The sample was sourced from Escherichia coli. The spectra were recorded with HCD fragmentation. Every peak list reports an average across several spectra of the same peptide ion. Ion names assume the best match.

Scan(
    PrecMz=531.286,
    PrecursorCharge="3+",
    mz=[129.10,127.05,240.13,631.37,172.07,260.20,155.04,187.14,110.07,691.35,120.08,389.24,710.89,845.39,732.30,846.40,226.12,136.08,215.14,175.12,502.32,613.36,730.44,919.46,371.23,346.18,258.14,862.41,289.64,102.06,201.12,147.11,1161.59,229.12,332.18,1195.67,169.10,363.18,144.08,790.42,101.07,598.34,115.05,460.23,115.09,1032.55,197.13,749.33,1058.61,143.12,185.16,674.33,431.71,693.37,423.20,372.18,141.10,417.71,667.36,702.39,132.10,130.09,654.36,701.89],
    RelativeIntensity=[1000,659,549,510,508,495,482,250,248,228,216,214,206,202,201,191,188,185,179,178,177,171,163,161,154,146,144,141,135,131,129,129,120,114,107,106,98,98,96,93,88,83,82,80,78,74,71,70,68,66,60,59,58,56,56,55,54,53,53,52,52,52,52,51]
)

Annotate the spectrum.
imm(Q) 101.07 | imm(E) 102.06 | imm(H) 110.07 | y1 132.10 | a2 144.08 | b2-NH3 155.04 | b2 172.07 | int. VE-CO 201.12 | int. PQ 226.12 | int. VE 229.12 | int. EK-H2O 240.13 | int. EK 258.14 | y2 260.20 | int. PQH 363.18 | y3-H2O 371.23 | int. EIE 372.18 | y3 389.24 | b8-NH3++ 423.20 | b8++ 431.71 | y4 502.32 | y10++ 598.34 | y5-H2O 613.36 | y5 631.37 | int. PQHTNL 691.35 | y12-H2O++ 701.89 | y12-H2O++ isotope 702.39 | y12++ 710.89 | y6 730.44 | b7-NH3 732.30 | b7 749.33 | b8-NH3 845.39 | b8-NH3 isotope 846.40 | b8 862.41 | y9 1058.61 | y10 1195.67

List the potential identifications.
#1 GNPQHTNLVEIEKI 0.99